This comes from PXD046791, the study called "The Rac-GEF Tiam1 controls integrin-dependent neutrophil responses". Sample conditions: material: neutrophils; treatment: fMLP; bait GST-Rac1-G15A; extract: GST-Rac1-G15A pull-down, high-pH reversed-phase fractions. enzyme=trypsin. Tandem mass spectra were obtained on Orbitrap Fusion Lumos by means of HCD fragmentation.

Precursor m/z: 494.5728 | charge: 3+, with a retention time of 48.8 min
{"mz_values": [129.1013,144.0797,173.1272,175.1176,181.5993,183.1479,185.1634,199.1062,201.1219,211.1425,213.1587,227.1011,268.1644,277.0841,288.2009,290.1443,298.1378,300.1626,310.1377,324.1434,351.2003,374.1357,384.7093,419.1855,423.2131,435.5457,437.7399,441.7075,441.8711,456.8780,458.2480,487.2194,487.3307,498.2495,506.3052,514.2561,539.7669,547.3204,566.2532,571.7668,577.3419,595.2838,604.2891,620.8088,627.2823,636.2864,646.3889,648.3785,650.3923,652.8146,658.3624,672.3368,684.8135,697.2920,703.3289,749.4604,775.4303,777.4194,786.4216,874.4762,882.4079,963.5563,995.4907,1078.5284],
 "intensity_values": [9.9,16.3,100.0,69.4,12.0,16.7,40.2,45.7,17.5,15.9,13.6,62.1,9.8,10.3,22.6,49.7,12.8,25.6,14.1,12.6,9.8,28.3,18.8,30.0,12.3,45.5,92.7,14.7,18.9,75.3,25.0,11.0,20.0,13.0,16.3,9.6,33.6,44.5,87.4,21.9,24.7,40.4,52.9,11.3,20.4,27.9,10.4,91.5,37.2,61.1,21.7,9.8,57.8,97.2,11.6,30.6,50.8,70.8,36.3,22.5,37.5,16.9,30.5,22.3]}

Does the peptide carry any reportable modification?
Yes: oxidation on M4 and carbamidomethylation on K6.

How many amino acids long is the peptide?
Its length is 11 residues.

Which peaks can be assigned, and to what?
175.1176 y1 +R; 290.1443 y2 +D; 419.1855 y3 +E; 566.2532 y4 +F; 697.2920 y5 +M; 882.4079 y6 +K[Carbamidomethyl]; 441.7075 y6^2+; 995.4907 y7 +L; 498.2495 y7^2+; 571.7668 y8^2+ +M[Oxidation]; 636.2864 y9^2+ +E; 684.8135 y10^2+ +P; 456.8780 y10^3+; 211.1425 b2 +LP; 487.2194 b4 +EM[Oxidation]; 1078.5284 y8-CH4SO; 539.7669 y8-CH4SO^2+; 604.2891 y9-CH4SO^2+; 627.2823 y9-H2O^2+; 652.8146 y10-CH4SO^2+; 183.1479 a2; 374.1357 int PEM[Oxidation]; 672.3368 int PEM[Oxidation]LK[Carbamidomethyl]

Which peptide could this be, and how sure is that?
LPEM[Oxidation]LK[Carbamidomethyl]MFEDR (0.90)